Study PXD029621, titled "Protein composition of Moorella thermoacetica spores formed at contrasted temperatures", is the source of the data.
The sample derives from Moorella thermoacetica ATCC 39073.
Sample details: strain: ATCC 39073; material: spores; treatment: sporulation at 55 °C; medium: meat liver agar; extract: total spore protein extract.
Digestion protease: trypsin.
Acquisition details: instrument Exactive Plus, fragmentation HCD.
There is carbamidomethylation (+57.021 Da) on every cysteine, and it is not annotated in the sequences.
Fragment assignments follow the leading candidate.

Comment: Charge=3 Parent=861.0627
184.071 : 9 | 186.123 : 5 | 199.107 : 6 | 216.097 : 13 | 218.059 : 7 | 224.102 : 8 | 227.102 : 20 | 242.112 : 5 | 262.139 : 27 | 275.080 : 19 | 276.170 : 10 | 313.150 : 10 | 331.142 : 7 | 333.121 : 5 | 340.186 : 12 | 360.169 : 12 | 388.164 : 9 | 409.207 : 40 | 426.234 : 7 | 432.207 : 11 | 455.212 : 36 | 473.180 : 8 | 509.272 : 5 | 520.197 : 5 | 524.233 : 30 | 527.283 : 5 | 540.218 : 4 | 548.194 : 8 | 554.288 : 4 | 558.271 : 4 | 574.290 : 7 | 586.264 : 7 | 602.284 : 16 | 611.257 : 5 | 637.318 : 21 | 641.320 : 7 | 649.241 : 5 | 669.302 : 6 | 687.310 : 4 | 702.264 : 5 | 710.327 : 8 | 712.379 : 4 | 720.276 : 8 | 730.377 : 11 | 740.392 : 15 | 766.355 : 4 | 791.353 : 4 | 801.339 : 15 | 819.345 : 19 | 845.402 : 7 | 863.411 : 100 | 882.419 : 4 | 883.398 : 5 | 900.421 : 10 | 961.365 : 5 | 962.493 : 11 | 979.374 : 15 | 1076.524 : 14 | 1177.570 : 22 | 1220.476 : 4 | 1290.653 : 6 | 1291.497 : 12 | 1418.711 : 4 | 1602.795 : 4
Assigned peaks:
y2+ 262.139
y3+ 409.207
y4+ 524.233
y5+ 637.318
y6+ 766.355
y7+ 863.411
y7++ 432.207
y9+ 1076.524
y10+ 1177.570
y11+ 1290.653
y13+ 1418.711
y15+ 1602.795
b2+ 218.059
b3+ 275.080
b4+ 388.164
b5+ 548.194
b6+ 649.241
b7+ 720.276
b8+ 819.345
b9+ 979.374
b12+ 1220.476
y7-H2O+ 845.402
b7-H2O+ 702.264
b8-H2O+ 801.339
b9-H2O+ 961.365
a4+ 360.169
a5+ 520.197
a8+ 791.353
internal PE-CO 199.107
internal TN 216.097
internal PSG-H2O 224.102
internal PE 227.102
internal PSG 242.112
internal FK 276.170
internal PSGA 313.150
internal CGL 331.142
internal CTA 333.121
internal PEL 340.186
internal PSGAL 426.234
internal PELD 455.212
internal PSGALT 527.283
internal PELDF 602.284
internal PELDFK 730.377
Hits:
#1 GCGLCTAVCPSGALTNVPELDFKD (secure, 99%)
PTMs: only the fixed ones
Formula: C108H173N29O38S3
Calculated mass: 2580.1658 Da
Mass error: +0.2 ppm
Explained intensity: 81%
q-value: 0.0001
Order taken from the database: G1-C2, P10-S11, N16-V17, K23-D24